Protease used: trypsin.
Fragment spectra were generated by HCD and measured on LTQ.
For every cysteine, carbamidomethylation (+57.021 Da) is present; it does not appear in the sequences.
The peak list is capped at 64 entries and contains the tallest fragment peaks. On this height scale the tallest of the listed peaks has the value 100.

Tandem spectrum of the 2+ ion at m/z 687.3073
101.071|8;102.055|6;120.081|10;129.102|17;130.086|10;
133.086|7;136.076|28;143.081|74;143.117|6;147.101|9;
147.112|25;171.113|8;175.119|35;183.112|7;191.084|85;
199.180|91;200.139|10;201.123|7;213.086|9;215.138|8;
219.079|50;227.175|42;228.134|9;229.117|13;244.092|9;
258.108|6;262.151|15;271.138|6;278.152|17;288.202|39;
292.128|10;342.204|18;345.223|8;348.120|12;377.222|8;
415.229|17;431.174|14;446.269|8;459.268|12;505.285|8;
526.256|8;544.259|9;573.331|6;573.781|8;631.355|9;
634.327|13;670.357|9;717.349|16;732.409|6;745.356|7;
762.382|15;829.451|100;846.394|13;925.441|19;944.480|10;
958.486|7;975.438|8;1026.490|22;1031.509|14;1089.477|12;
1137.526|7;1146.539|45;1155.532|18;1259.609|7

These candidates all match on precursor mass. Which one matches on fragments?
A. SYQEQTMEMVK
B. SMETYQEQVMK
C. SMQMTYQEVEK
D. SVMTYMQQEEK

The peptide is SMETYQEQVMK (B). b and y ions matched to peaks: 2 for A, 10 for B, 3 for C and 1 for D.

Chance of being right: 99%
Fragment assignments:
191.084: a2+
219.079: b2+
136.076: immonium Y
147.112: y1+
1026.490: y8+
925.441: y7+
1155.532: y9+
278.152: y2+
129.102: y1-H2O+
762.382: y6+
634.327: y5+
348.120: b3+
130.086: y1-NH3+
377.222: y3+
101.071: immonium Q
745.356: y6-NH3+
1137.526: y9-H2O+
102.055: immonium E